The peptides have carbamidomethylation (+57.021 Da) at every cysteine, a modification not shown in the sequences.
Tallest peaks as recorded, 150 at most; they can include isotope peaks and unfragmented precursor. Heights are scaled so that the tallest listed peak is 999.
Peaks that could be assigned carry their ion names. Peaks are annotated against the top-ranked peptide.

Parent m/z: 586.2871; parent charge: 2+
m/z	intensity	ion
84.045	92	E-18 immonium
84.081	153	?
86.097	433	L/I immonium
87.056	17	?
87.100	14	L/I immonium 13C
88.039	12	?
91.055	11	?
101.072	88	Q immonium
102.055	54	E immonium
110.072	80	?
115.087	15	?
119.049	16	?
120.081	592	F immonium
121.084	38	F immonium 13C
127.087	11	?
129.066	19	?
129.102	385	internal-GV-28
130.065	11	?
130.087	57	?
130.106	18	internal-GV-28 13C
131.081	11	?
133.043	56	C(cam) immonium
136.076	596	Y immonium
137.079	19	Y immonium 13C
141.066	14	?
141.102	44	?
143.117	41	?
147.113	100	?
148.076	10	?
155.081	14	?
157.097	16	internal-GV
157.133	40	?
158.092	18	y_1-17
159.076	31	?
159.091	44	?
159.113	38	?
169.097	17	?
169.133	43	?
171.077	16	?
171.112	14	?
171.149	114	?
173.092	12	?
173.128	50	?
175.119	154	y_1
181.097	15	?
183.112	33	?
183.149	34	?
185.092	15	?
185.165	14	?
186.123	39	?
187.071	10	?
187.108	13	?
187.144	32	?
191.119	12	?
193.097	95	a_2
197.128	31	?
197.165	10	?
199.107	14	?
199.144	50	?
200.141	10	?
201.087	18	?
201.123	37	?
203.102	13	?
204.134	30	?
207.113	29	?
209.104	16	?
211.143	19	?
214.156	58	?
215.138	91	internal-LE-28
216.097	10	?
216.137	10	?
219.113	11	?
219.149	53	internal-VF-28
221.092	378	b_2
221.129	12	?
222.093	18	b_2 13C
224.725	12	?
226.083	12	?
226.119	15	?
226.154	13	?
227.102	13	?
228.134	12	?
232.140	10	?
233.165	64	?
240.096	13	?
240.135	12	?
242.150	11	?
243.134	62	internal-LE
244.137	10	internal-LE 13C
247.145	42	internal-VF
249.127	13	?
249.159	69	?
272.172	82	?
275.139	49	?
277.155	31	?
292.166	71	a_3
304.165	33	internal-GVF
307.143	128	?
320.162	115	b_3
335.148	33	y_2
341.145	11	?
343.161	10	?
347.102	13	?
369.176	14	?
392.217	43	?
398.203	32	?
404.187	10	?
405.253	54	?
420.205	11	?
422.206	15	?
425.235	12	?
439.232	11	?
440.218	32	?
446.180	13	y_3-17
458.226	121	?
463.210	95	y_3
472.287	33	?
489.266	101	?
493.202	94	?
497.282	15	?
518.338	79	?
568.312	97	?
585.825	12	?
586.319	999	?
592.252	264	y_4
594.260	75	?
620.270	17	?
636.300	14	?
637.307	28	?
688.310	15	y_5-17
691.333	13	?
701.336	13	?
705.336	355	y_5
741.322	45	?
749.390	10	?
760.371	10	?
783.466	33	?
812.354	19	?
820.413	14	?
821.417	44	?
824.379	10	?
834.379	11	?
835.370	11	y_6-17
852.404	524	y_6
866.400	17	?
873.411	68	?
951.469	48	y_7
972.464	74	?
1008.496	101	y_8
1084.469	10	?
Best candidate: YGVFLEQCR
Assignment confidence: 90%
Close rivals: n/a
Mods: only the fixed ones | Monoisotopic mass: 1170.5492 Da | Precursor mass error: +8.9 ppm | Cleavages seen: 8 of 8 | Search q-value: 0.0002 | Order taken from the database: none

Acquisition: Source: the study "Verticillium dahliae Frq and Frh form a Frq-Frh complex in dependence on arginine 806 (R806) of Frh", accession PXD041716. Source species: Verticillium dahliae JR2. Sample details: strain: JR2; material: mycelium; medium: simulated xylem medium; time: 2 days; extract: GFP pull-down eluate. Protease for the digest: trypsin. Data were collected on Q Exactive HF. The peak lists were processed by MaxQuant, which moves fragments of known charge to their 1+ m/z.